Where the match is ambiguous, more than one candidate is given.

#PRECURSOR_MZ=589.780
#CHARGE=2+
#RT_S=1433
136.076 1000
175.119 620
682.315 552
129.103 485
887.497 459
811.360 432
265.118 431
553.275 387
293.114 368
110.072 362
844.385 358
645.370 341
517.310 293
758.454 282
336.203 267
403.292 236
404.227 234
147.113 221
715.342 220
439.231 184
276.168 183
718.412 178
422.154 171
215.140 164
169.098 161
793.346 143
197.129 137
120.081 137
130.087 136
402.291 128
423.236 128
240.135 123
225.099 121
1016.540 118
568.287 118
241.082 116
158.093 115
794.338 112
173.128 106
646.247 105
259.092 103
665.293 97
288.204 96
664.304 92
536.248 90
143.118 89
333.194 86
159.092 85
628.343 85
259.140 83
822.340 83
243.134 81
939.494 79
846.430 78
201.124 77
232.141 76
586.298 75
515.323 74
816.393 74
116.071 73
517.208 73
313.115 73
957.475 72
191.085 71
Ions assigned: 147.11 is y1 +K | 333.19 is y2 +W | 822.34 is y6 | 129.10 is y1-18 | 130.09 is y1-17 | 169.10 is b2-18 | 240.14 is b3-18 | 159.09 is imm(W)
Best hit: VSAVQMDDWK (90%)
Calculated monoisotopic mass: 1177.5438 Da
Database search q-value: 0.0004
Species: Homo sapiens
Order not shown by the fragments: V1-V4, Q5-D8
Probably mixed in: VVHSYEELEENYTR/3 at m/z 589.95, with 175.12 is y1 | 276.17 is y2 | 336.20 is b3 | 423.24 is b4 | 439.23 is y3 | 553.28 is y4 | 586.30 is b5 | 682.32 is y5 | 715.34 is b6 | 811.36 is y6 | 844.39 is b7

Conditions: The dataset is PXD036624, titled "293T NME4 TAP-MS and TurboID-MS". Sample from Homo sapiens. Recorded for this sample: strain: HEK293T; material: cells; treatment: bait: NME4. The enzyme used for digestion was trypsin. Spectra were acquired by HCD fragmentation; the instrument was Q Exactive HF.